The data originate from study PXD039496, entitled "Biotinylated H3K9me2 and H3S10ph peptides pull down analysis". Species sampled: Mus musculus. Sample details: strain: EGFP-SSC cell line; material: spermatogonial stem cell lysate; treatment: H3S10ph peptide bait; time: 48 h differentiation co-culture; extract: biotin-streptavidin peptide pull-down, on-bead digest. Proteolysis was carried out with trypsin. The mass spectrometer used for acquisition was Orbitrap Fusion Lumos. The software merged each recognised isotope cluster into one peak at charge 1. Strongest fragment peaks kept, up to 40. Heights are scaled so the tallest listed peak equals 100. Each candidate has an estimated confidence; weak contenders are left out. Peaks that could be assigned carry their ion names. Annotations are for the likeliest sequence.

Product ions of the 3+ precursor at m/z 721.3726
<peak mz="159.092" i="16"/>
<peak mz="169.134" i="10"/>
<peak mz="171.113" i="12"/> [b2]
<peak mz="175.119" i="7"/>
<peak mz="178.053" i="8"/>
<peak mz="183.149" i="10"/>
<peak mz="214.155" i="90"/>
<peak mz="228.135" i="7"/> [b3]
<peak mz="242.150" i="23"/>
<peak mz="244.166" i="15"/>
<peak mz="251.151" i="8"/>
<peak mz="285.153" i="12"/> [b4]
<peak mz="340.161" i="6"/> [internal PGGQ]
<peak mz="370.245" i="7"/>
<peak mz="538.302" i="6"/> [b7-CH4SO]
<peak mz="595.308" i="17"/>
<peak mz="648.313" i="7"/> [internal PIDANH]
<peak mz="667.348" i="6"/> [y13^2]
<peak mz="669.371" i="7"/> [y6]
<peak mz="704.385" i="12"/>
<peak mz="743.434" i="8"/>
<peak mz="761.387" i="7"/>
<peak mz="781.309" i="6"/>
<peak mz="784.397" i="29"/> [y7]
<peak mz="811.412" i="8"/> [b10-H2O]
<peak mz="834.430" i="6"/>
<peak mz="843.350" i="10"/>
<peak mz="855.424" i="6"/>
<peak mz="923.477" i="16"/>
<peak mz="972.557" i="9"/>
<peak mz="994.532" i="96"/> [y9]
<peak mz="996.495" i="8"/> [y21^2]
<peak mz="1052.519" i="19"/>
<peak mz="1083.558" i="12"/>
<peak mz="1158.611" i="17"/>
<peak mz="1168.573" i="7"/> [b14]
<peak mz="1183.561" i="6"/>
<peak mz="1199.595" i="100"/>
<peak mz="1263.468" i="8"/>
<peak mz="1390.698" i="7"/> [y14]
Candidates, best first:
#1 GLGGIGM(ox)GLGPGGQPIDANHLSK (prob. 90%)
Bonds covered: 8 of 22
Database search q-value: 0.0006
Protein: Heterogeneous nuclear ribonucleoprotein M (Hnrnpm, Q9D0E1)
Organism: Mus musculus
Measured neutral mass: 2161.096 Da
Residues the ladder does not order: G1-L2, I5-L9, P11-Q14, P15-I16, A18-K23